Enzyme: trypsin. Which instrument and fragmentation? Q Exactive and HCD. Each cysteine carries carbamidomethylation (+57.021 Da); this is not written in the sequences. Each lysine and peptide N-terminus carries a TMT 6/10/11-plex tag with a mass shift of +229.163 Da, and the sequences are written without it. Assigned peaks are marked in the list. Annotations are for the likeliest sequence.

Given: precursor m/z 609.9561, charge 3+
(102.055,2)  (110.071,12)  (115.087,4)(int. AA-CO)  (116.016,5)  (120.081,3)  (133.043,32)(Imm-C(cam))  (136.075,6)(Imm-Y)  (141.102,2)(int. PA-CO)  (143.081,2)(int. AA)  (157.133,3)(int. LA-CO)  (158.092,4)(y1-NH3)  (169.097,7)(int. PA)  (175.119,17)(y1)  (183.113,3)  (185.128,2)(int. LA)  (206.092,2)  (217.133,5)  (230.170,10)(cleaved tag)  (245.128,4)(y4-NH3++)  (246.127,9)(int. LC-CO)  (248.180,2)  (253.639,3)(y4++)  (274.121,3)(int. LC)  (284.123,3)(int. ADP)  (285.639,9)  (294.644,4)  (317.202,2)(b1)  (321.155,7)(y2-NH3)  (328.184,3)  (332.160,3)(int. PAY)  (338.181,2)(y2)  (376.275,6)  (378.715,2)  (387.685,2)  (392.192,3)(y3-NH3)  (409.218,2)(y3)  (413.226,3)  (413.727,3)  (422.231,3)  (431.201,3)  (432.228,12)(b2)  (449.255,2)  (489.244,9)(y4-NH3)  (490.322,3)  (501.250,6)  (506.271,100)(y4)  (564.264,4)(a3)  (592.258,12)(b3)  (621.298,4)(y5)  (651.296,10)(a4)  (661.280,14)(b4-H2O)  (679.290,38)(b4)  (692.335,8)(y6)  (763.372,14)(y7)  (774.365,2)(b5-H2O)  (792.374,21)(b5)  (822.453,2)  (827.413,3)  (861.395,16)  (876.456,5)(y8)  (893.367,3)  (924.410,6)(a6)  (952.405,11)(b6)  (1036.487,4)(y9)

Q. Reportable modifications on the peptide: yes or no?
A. No.

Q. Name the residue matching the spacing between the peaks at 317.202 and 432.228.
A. Observed 115.026, residue mass 115.027, matched to aspartate (D).

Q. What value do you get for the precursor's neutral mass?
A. 1826.846 Da = 3 × (m/z − 1.00728).

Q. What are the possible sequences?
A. SDCSLCLAADPAYR
Match confidence: 99%

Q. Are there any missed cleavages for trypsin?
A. No missed sites.

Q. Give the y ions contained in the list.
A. y1, y2, y3, y4, y5, y6, y7, y8 and y9.

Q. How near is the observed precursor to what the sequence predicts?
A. Theoretical m/z 609.9571; mass error -1.6 ppm.